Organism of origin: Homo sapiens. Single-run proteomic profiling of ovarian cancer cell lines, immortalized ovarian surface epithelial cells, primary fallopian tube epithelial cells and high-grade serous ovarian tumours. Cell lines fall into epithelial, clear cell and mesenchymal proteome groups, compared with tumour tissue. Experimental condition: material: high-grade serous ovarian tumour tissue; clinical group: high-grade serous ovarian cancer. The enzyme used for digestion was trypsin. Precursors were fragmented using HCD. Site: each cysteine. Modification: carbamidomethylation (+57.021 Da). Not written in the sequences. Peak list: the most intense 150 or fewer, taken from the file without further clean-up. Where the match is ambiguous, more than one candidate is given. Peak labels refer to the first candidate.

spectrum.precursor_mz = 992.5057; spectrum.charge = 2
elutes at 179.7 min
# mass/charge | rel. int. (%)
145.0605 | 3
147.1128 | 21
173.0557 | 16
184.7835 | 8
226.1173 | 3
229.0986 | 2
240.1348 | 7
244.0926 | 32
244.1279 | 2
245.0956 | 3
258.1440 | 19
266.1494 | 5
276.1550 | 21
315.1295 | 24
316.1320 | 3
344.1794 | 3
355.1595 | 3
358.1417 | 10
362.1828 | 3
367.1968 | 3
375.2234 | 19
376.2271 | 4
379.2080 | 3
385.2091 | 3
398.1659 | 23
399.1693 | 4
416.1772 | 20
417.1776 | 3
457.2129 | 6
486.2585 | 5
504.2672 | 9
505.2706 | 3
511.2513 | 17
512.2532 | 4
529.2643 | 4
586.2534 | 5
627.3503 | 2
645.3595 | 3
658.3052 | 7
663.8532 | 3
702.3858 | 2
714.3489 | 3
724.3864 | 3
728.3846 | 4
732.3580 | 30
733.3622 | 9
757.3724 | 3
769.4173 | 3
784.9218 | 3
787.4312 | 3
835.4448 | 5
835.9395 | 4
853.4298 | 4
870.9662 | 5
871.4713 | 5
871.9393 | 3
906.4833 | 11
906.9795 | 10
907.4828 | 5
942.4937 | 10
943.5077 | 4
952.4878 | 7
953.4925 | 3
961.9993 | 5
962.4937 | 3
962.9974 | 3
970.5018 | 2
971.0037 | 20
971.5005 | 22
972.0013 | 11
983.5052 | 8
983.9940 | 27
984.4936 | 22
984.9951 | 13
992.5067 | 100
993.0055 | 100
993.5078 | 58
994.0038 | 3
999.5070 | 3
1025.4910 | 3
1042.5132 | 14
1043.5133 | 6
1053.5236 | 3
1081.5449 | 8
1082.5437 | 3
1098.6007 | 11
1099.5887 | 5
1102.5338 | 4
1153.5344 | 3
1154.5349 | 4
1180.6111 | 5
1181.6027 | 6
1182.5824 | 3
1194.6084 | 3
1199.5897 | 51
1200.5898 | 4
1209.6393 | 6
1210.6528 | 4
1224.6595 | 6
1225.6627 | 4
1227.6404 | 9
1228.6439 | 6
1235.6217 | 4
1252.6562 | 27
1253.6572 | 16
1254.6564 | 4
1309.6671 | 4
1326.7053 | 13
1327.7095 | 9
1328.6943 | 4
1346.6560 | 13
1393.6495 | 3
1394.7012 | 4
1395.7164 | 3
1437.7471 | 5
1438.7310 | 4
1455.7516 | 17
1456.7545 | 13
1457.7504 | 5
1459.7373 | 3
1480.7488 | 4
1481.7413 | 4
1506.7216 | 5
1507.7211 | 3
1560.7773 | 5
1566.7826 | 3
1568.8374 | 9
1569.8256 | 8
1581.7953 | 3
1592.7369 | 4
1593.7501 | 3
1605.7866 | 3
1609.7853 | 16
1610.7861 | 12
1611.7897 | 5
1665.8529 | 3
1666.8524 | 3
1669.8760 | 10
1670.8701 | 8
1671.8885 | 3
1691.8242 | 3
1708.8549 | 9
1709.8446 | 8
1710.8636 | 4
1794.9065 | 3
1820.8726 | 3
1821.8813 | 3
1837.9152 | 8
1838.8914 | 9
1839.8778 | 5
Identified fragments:
y1 +K: 147.1128
y2 +E: 276.1550
y3 +V: 375.2234
y4 +E: 504.2672
y6 +PM: 732.3580
y8 +PL: 942.4937
y9 +R: 1098.6007
y10 +E: 1227.6404
y11 +V: 1326.7053
y11++: 663.8532
y12 +E: 1455.7516
y12++: 728.3846
y13 +L: 1568.8374
y13++: 784.9218
y14 +T: 1669.8760
y14++: 835.4448
y15++ +A: 870.9662
y16++ +A: 906.4833
b1 +[+43.0058]-E: 173.0557
b2 +A: 244.0926
b3 +A: 315.1295
b4 +T: 416.1772
b5 +L: 529.2643
b6 +E: 658.3052
b7 +V: 757.3724
b9 +ER: 1042.5132
b11 +PL: 1252.6562
b13 +PM: 1480.7488
b14 +E: 1609.7853
b15 +V: 1708.8549
b16 +E: 1837.9152
y2-H2O: 258.1440
y4-H2O: 486.2585
y6-H2O: 714.3489
y10-H2O: 1209.6393
y11-NH3: 1309.6671
y12-H2O: 1437.7471
y12-NH3: 1438.7310
b4-H2O: 398.1659
b5-H2O: 511.2513
b9-NH3: 1025.4910
b11-NH3: 1235.6217
b15-NH3: 1691.8242
b16-NH3: 1820.8726
a1: 145.0605
a11: 1224.6595
a14: 1581.7953
precursor-H2O++: 983.5052
precursor-NH3++: 983.9940
precursor++: 992.5067
internal AAT-H2O: 226.1173
internal PM: 229.0986
internal AAT: 244.1279
internal TLE: 344.1794
internal PME: 358.1417
internal PMEV: 457.2129
internal PMEVE: 586.2534
b2 iso1: 245.0956
b3 iso1: 316.1320
y3 iso1: 376.2271
b4-H2O iso1: 399.1693
b4 iso1: 417.1776
y4 iso1: 505.2706
b5-H2O iso1: 512.2532
y6 iso1: 733.3622
y14++ iso1: 835.9395
y15++ iso1: 871.4713
y16++ iso1: 906.9795
y16++ iso2: 907.4828
precursor-NH3++ iso1: 984.4936
precursor-NH3++ iso2: 984.9951
precursor++ iso1: 993.0055
precursor++ iso2: 993.5078
precursor++ iso3: 994.0038
b9 iso1: 1043.5133
y10-H2O iso1: 1210.6528
a11 iso1: 1225.6627
y10 iso1: 1228.6439
b11 iso1: 1253.6572
b11 iso2: 1254.6564
y11 iso1: 1327.7095
y12 iso1: 1456.7545
y12 iso2: 1457.7504
b13 iso1: 1481.7413
b14 iso1: 1610.7861
b14 iso2: 1611.7897
y14 iso1: 1670.8701
b15 iso1: 1709.8446
b16-NH3 iso1: 1821.8813
Putative IDs:
  [+43.0058]-EAATLEVERPLPMEVEK, probability 0.99
Calculated mass: 1982.9983 Da; Error: -0.7 ppm; Precursor neutral mass: 1982.997 Da; Order not shown by the fragments: P10-L11, P12-M13